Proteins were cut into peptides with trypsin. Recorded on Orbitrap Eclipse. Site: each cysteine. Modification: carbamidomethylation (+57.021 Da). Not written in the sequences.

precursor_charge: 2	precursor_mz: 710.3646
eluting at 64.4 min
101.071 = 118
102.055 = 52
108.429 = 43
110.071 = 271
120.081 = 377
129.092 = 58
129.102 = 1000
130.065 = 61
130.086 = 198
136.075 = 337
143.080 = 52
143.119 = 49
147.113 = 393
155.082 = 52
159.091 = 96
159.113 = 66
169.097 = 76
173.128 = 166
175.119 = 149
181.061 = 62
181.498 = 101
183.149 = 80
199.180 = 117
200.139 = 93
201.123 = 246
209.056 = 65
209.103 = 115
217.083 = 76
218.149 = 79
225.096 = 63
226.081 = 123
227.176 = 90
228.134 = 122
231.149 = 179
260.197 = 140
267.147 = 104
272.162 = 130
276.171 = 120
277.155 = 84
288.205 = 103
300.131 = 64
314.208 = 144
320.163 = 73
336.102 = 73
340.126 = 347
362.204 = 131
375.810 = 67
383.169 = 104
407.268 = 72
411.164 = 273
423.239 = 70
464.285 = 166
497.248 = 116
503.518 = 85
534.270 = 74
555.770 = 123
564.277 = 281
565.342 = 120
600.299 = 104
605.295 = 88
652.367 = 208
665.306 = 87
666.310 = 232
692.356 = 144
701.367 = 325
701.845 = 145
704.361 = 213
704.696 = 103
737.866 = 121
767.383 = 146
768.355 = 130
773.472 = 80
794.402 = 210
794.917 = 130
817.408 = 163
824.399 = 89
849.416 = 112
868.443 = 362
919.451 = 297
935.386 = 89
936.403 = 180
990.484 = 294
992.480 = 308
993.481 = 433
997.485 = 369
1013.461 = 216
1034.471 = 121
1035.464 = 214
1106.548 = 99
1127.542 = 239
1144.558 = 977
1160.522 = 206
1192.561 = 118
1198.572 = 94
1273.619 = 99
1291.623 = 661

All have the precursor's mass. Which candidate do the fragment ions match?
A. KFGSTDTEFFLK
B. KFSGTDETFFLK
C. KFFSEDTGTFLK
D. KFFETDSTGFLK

KFFETDSTGFLK, listed as D. How many b and y ions match? 9 for A, 10 for B, 12 for C and 17 for D.

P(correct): 99%
Identified fragments: y1 +K (147.113), y2 +L (260.197), y3 +F (407.268), y4 +G (464.285), y5 +T (565.342), y6 +S (652.367), y7 +D (767.383), y8 +T (868.443), y9 +E (997.485), y10 +F (1144.558), y11 +F (1291.623), b2 +KF (276.171), b3 +F (423.239), b6 +ETD (768.355), b9 +STG (1013.461), b10 +F (1160.522), b11 +L (1273.619), y1-H2O (129.102), y1-NH3 (130.086), y10-NH3 (1127.542), y10-NH3^2 (564.277), b4-H2O (534.270), precursor-H2O^2 (701.367), precursor-NH3^2 (701.845), imm(E) (102.055), imm(F) (120.081)